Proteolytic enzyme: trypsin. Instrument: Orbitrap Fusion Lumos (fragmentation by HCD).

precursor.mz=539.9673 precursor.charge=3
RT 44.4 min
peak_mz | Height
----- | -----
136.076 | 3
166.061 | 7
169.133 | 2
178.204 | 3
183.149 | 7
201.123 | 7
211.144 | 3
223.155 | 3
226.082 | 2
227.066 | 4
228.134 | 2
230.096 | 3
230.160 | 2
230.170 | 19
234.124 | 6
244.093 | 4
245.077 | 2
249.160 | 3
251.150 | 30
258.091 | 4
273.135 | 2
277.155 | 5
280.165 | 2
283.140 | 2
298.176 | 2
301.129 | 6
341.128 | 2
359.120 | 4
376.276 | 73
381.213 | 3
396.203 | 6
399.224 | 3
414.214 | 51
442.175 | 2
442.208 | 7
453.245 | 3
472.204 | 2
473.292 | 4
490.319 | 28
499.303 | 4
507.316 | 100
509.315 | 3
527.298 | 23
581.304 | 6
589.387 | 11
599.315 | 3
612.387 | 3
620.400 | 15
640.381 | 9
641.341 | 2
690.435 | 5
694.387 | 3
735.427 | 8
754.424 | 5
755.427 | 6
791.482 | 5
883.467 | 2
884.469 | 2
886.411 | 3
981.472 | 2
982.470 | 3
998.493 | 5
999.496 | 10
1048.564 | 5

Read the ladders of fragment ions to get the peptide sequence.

Precursor m/z 539.9673, charge 3+, neutral mass 1616.880 Da.

In the y series, reading runs from the C-terminus and begins at water plus a proton (19.018):
y1 376.276: +357.258 = K(+229.16)
y2 507.316: +131.040 = M
y3 620.400: +113.084 = L/I
y4 735.427: +115.027 = D
Last y ion to MH+: 882.46 = a stretch of undetermined residues

b series read N-terminus first; origin at a proton (1.007):
b2 251.150: +250.143 = a gap that fits H + L/I (order open)
b3 414.214: +163.064 = Y
b4 527.298: +113.084 = L/I
b5 640.381: +113.083 = L/I
b6 754.424: +114.043 = N
b7 883.467: +129.043 = E
b8 998.493: +115.026 = D
From the final b ion to the full peptide (MH+, water subtracted): 601.38 = a stretch of undetermined residues

Together the steps give [250.143 Da]YLLNEDLMK[+229.1629], with each open stretch written as its mass. L stands for leucine or isoleucine, which have the same mass.

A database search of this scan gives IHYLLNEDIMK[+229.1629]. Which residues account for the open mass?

250.143 = IH (calculated 250.143)
Peptide mass: 1616.880 Da (calculated).

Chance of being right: 0.99
Fragment assignments: 136.076 (Imm-Y), 223.155 (a2), 226.082 (int NE-H2O), 227.066 (int ED-H2O), 228.134 (int LN), 230.170 (cleaved tag), 244.093 (int NE), 245.077 (int ED), 249.160 (int YL-CO), 251.150 (b2), 273.135 (int HY-CO), 277.155 (int YL), 301.129 (int HY), 359.120 (int NED), 376.276 (y1), 396.203 (b3-H2O), 414.214 (b3), 472.204 (int LNED), 499.303 (a4), 507.316 (y2), 527.298 (b4), 612.387 (a5), 620.400 (y3), 640.381 (b5), 735.427 (y4), 754.424 (b6), 883.467 (b7), 981.472 (b8-NH3), 998.493 (b8)